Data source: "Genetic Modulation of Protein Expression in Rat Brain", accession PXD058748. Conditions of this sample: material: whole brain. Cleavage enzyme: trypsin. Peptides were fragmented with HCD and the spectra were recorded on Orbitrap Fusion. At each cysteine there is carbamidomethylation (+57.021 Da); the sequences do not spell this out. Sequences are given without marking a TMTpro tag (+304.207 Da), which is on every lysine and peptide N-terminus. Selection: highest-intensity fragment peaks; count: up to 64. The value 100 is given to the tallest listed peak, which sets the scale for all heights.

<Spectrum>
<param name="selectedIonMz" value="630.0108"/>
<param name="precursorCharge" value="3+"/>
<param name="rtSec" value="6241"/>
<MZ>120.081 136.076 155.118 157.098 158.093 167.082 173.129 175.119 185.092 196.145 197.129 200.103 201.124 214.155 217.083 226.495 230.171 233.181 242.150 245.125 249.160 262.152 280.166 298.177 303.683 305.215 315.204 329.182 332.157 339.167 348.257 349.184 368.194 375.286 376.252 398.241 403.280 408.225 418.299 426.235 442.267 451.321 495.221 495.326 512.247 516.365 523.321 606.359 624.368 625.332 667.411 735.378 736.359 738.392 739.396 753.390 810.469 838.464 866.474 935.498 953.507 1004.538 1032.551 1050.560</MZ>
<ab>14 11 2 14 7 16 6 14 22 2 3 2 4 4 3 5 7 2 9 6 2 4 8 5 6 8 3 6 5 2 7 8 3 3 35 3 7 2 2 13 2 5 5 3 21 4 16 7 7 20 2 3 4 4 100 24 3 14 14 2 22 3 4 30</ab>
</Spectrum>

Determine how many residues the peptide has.
14 residues in total.

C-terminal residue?
R, arginine.

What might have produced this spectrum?
AFTDVPSIQIYSSR (prob. 99%)

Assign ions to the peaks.
175.12 -> y1 | 262.15 -> y2 | 349.18 -> y3 | 512.25 -> y4 | 625.33 -> y5 | 753.39 -> y6 | 866.47 -> y7 | 953.51 -> y8 | 1050.56 -> y9 | 376.25 -> b1 | 523.32 -> b2 | 624.37 -> b3 | 739.40 -> b4 | 838.46 -> b5 | 158.09 -> y1-NH3 | 245.13 -> y2-NH3 | 332.16 -> y3-NH3 | 495.22 -> y4-NH3 | 735.38 -> y6-H2O | 736.36 -> y6-NH3 | 368.19 -> y6-H2O^2 | 1032.55 -> y9-H2O | 606.36 -> b3-H2O | 1004.54 -> b7-H2O | 348.26 -> a1 | 495.33 -> a2 | 810.47 -> a5 | 157.10 -> int. PS-CO | 167.08 -> int. PS-H2O | 173.13 -> int. SI-CO | 185.09 -> int. PS | 197.13 -> int. VP | 201.12 -> int. SI | 214.16 -> int. IQ-CO | 217.08 -> int. TD | 242.15 -> int. IQ | 280.17 -> int. PSI-H2O | 298.18 -> int. PSI | 329.18 -> int. SIQ | 426.24 -> int. PSIQ | 442.27 -> int. SIQI | 120.08 -> F immonium | 136.08 -> Y immonium | 305.22 -> whole tag

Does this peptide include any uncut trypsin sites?
Zero missed sites.

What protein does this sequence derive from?
CLIP-associating protein 2 (Clasp2, Q99JD4), residues 79 to 92; number of other genes with the same peptide: 1.